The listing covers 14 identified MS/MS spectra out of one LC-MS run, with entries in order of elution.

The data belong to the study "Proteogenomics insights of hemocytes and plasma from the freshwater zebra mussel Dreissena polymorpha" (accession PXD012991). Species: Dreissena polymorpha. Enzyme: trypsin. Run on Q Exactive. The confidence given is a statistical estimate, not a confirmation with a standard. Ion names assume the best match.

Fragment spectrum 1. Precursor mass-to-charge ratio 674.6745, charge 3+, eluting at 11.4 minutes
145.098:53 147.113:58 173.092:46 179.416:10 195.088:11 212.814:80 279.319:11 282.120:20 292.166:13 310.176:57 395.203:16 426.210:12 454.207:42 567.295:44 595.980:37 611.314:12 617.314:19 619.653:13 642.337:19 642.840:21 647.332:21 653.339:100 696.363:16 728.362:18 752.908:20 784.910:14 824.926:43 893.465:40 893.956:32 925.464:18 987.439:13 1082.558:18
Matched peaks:
ion	m/z
y1 +K	147.113
y2 +Y	310.176
y12²⁺	728.362
y13²⁺ +L	784.910
y16²⁺ +SGH	925.464
y16³⁺	617.314
b2 +TA	173.092
b5 +SGH	454.207
b6 +L	567.295
y2-H2O	292.166
y12-CH4SO²⁺	696.363
y13-CH4SO²⁺	752.908
y16-CH4SO²⁺	893.465
a2	145.098
a5	426.210
parent-CH4SO³⁺	653.339
internal-SGH	282.120
internal-SGHL	395.203
Rank 1: TASGHLTKPM(ox)RDESGKYK [fairly high]

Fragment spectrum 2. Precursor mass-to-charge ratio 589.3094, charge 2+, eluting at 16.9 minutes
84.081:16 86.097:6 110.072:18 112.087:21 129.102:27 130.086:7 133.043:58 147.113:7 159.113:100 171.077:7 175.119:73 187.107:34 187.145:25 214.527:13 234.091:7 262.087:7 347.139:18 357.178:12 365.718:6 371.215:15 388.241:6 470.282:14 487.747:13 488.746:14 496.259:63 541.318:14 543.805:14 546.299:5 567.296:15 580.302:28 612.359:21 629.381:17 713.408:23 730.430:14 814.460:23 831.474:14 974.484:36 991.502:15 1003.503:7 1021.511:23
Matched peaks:
ion	m/z
y1 +R	175.119
y3 +GR	388.241
y6 +AAV	629.381
y7 +T	730.430
y7²⁺	365.718
y8 +T	831.474
y9 +C(cam)	991.502
y9²⁺	496.259
b2 +SV	187.107
b3 +C(cam)	347.139
b10	1003.503
y3-NH3	371.215
y4-NH3	470.282
y5-NH3	541.318
y6-NH3	612.359
y7-NH3	713.408
y8-NH3	814.460
y9-NH3	974.484
y9-NH3²⁺	487.747
a2	159.113
parent-H2O²⁺	580.302
internal-C(cam)T-CO	234.091
internal-C(cam)T	262.087
imm(R-NH3)	112.087
imm(C(cam))	133.043
Rank 1: SVC(cam)TTAAVGRR [high]

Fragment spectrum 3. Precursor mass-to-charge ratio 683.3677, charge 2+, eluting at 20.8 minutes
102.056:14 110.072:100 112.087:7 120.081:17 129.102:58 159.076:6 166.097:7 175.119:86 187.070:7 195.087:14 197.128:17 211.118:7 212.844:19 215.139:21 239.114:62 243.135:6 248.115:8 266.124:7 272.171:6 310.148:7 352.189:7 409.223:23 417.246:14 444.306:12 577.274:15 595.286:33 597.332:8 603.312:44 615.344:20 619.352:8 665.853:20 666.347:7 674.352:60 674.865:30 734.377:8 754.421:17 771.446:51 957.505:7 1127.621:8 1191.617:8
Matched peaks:
ion	m/z
y1 +R	175.119
y3 +IR	444.306
y6 +TPE	771.446
y8 +AD	957.505
y10 +AV	1127.621
b2 +HT	239.114
b3 +A	310.148
b4 +V	409.223
b6 +AD	595.286
b11	1191.617
y6-NH3	754.421
b6-H2O	577.274
a2	211.118
parent-H2O²⁺	674.352
parent-NH3²⁺	674.865
internal-AD-CO	159.076
internal-AD	187.070
internal-EI-CO	215.139
internal-EI	243.135
imm(E)	102.056
imm(H)	110.072
imm(R-NH3)	112.087
Rank 1: HTAVADTPEIRR [high]

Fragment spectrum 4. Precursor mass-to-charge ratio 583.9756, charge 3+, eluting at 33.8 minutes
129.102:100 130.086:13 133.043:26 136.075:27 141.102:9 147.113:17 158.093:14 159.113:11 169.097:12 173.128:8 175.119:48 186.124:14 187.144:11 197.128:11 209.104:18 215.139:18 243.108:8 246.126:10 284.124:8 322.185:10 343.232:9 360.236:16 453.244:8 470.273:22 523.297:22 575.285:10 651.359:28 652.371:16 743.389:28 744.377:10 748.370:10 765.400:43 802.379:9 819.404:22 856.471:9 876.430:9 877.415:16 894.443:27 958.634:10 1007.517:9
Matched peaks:
ion	m/z
y1 +R	175.119
y3 +GK	360.236
y4 +Y	523.297
y6 +GA	651.359
y7 +N	765.400
y8 +E	894.443
b2 +KG	186.124
b5 +ANV	470.273
b7 +LC(cam)	743.389
b8 +I	856.471
y1-NH3	158.093
y7-NH3	748.370
y8-H2O	876.430
y8-NH3	877.415
b2-NH3	169.097
b5-NH3	453.244
internal-GAN	243.108
imm(C(cam))	133.043
imm(Y)	136.075
Rank 1: KGANVLC(cam)IENGAYGKR [high]

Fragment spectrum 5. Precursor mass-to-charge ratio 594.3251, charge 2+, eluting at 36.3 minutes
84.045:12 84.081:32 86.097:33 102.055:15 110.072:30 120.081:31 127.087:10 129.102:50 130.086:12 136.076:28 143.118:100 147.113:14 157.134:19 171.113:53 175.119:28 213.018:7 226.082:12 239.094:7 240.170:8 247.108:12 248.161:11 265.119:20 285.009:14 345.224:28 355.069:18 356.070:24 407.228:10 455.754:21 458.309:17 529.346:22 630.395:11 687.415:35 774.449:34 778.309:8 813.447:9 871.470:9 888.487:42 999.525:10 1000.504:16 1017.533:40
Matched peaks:
ion	m/z
y1 +R	175.119
y3 +GI	345.224
y4 +I	458.309
y5 +A	529.346
y6 +T	630.395
y7 +G	687.415
y8 +S	774.449
y9 +N	888.487
y10 +E	1017.533
b2 +AV	171.113
y9-NH3	871.470
y10-H2O	999.525
y10-NH3	1000.504
a2	143.118
imm(E-H2O)	84.045
imm(L/I)	86.097
imm(E)	102.055
Rank 1: AVENSGTAIGIR [high]

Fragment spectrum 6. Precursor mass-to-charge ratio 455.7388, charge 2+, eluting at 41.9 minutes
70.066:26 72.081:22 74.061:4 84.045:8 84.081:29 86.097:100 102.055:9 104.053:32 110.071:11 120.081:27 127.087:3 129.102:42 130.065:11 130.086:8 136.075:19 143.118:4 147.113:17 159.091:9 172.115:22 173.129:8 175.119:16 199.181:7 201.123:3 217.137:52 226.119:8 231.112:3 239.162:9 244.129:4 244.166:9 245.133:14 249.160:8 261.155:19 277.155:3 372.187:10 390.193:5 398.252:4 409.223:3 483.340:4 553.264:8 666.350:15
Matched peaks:
ion	m/z
y1 +K	147.113
y2 +N	261.155
y3 +E	390.193
y4 +Y	553.264
y5 +L	666.350
b2 +ML	245.133
y1-H2O	129.102
y1-NH3	130.086
y2-NH3	244.129
y3-H2O	372.187
a2	217.137
internal-LY-CO	249.160
internal-LY	277.155
imm(E-H2O)	84.045
imm(K-NH3)	84.081
imm(L/I)	86.097
imm(E)	102.055
imm(M)	104.053
imm(Y)	136.075
Rank 1: MLLYENK [high]

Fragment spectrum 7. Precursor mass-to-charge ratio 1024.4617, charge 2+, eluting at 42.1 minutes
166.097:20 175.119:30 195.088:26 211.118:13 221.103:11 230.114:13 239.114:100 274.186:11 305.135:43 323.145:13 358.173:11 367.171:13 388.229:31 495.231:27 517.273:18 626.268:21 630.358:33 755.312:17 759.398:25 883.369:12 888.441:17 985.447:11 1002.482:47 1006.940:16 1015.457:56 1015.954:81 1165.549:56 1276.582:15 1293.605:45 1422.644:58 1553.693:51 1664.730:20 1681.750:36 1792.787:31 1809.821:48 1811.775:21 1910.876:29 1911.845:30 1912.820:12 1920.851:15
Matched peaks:
ion	m/z
y1 +R	175.119
y2 +V	274.186
y3 +N	388.229
y4 +E	517.273
y5 +L	630.358
y6 +E	759.398
y7 +E	888.441
y8 +N	1002.482
y9 +Y	1165.549
y10 +Q	1293.605
y11 +E	1422.644
y12 +M	1553.693
y13 +Q	1681.750
y14 +Q	1809.821
y15 +T	1910.876
b2 +HT	239.114
b3 +Q	367.171
b4 +Q	495.231
b5 +M	626.268
b6 +E	755.312
b7 +Q	883.369
y8-NH3	985.447
y10-NH3	1276.582
y13-NH3	1664.730
y14-NH3	1792.787
b2-H2O	221.103
a2	211.118
parent-H2O²⁺	1015.457
parent-NH3²⁺	1015.954
internal-TQ	230.114
internal-TQQ	358.173
Rank 1: HTQQMEQYNEELENVR [high]

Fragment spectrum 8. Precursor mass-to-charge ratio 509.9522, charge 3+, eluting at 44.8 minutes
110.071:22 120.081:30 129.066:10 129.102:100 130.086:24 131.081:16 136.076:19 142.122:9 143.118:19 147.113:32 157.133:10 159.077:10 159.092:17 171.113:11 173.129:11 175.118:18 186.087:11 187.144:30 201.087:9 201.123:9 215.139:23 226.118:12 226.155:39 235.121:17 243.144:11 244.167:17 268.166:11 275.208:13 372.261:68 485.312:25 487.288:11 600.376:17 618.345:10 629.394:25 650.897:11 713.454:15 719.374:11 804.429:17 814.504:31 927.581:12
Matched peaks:
ion	m/z
y1 +K	147.113
y2 +K	275.208
y3 +P	372.261
y4 +D	487.288
y5 +L	600.376
y6 +L	713.454
y7 +T	814.504
y8 +I	927.581
b2 +AS	159.077
y1-H2O	129.102
y1-NH3	130.086
a2	131.081
Rank 1: ASQNAEITLLDPKK [high]

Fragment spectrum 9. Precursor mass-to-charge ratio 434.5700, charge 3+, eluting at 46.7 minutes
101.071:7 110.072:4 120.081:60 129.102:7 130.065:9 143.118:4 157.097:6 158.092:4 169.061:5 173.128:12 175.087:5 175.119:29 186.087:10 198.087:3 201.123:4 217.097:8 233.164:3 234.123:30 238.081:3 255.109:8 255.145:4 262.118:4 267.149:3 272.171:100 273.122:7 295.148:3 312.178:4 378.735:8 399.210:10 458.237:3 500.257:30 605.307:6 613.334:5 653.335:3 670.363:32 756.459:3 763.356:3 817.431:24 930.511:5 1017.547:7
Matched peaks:
ion	m/z
y1 +R	175.119
y2 +H	312.178
y3 +S	399.210
y4 +T	500.257
y6 +GI	670.363
y7 +F	817.431
y8 +L	930.511
y9 +S	1017.547
b2 +VG	157.097
y1-NH3	158.092
y2-NH3	295.148
y6-NH3	653.335
a2	129.102
internal-SL-CO	173.128
internal-GQ	186.087
internal-SL	201.123
imm(Q)	101.071
imm(H)	110.072
imm(F)	120.081
Rank 1: VGQSLFGITSHR [high]

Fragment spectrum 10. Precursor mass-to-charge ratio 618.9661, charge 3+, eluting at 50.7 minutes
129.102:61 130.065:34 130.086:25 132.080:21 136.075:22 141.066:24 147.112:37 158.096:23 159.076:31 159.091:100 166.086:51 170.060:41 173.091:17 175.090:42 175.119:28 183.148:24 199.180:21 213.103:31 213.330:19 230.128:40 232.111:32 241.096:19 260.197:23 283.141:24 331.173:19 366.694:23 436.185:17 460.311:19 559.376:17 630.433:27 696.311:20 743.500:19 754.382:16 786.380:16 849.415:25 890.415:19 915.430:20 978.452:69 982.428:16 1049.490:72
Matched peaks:
ion	m/z
y1 +K	147.112
y3 +C(cam)E	436.185
y5 +M(ox)I	696.311
y13²⁺	786.380
y1-H2O	129.102
y1-NH3	130.086
y15-H2O²⁺	890.415
a2	159.076
Rank 1: GEPGQIQHAIQM(ox)IC(cam)EK [fairly high]

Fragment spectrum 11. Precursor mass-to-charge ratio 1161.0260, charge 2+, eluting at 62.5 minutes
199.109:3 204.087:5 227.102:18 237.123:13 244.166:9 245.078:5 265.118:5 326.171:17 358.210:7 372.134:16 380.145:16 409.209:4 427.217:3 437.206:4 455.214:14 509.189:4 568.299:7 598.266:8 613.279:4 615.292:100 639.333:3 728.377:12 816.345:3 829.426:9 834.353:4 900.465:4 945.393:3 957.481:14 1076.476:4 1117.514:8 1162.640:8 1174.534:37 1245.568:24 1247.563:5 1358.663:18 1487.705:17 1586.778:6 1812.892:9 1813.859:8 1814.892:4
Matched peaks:
ion	m/z
y2 +PK	244.166
y3 +N	358.210
y5 +PC(cam)	615.292
y6 +L	728.377
y7 +T	829.426
y8 +A	900.465
y9 +G	957.481
y10 +C(cam)	1117.514
y11 +G	1174.534
y12 +A	1245.568
y13 +L	1358.663
y14 +E	1487.705
y15 +V	1586.778
b2 +TY	265.118
b3 +D	380.145
b4 +E	509.189
b7 +PEV	834.353
b9 +EL	1076.476
y5-NH3	598.266
b7-H2O	816.345
b8-H2O	945.393
a2	237.123
internal-EP-CO	199.109
internal-EP	227.102
internal-DE	245.078
internal-PEV	326.171
internal-PC(cam)N	372.134
internal-EPEV	455.214
internal-PEVEL	568.299
internal-PEVELA	639.333
Rank 1: TYDEPEVELAGC(cam)GATLPC(cam)NPK [high]

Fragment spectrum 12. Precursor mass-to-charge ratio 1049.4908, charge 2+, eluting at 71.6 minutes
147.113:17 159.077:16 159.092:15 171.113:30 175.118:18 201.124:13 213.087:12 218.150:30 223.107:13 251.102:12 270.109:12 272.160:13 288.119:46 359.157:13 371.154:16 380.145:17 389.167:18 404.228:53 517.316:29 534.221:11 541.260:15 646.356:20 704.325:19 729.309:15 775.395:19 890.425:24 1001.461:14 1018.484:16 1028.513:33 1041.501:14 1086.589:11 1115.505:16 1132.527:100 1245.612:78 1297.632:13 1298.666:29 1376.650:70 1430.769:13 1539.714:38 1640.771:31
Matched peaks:
ion	m/z
y1 +K	147.113
y2 +A	218.150
y3 +W	404.228
y4 +L	517.316
y5 +E	646.356
y6 +E	775.395
y7 +D	890.425
y8 +Q	1018.484
y9 +N	1132.527
y10 +I	1245.612
y11 +M	1376.650
y12 +Y	1539.714
y13 +T	1640.771
b2 +AV	171.113
b3 +T	272.160
y2-NH3	201.124
y8-NH3	1001.461
y9-NH3	1115.505
b6-H2O	541.260
b7-H2O	704.325
internal-TG	159.077
internal-TGE-H2O	270.109
internal-TGE	288.119
internal-TGET	389.167
imm(W)	159.092
Rank 1: AVTGETYMINQDEELWAK [high]

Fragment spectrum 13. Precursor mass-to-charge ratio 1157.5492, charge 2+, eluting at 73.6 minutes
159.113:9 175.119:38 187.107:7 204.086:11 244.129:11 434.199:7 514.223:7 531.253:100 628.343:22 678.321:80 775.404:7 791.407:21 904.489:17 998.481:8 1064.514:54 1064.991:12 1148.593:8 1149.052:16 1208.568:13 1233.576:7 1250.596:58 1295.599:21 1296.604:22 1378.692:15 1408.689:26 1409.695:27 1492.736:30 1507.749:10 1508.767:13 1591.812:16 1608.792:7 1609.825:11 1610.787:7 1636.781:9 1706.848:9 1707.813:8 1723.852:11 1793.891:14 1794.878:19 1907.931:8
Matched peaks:
ion	m/z
y1 +R	175.119
y4 +GSD	434.199
y5 +P	531.253
y6 +F	678.321
y7 +I	791.407
y8 +L	904.489
y11 +KWC(cam)	1378.692
y12 +N	1492.736
y13 +V	1591.812
y14 +D	1706.848
y16 +NS	1907.931
b2 +SV	187.107
b3 +G	244.129
b10	1064.514
b11 +W	1250.596
b14 +C(cam)LI	1636.781
y5-NH3	514.223
a2	159.113
a14	1608.792
parent-NH3²⁺	1149.052
Rank 1: SVGYNSDVNKWC(cam)LIFPGSDR [high]
Further peaks fit a co-eluting peptide: KDLYANTVLSGGSTMFPGIADR, 2+, precursor 1157.08. Ions: y6 628.343, y12 1208.568, y13 1295.599, y14 1408.689, y15 1507.749, y18 1793.891

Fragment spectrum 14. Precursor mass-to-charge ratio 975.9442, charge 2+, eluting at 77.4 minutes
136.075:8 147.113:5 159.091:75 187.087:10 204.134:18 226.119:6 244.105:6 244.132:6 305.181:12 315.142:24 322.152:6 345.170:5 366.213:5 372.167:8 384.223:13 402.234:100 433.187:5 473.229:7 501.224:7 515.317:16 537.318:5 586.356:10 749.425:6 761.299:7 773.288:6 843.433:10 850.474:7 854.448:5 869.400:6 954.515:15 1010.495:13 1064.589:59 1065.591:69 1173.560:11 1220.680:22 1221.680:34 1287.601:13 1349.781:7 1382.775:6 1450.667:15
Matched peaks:
ion	m/z
y1 +K	147.113
y2 +G	204.134
y3 +T	305.181
y4 +P	402.234
y5 +L	515.317
y6 +A	586.356
y7 +Y	749.425
y9 +C(cam)T	1010.495
y10 +Y	1173.560
y11 +N	1287.601
y12 +Y	1450.667
b3 +AGW	315.142
b4 +W	501.224
y4-H2O	384.223
b6-NH3	761.299
a4	473.229
internal-GW	244.105
imm(Y)	136.075
imm(W)	159.091
Rank 1: AGWWYNYC(cam)TYALPTGK [high]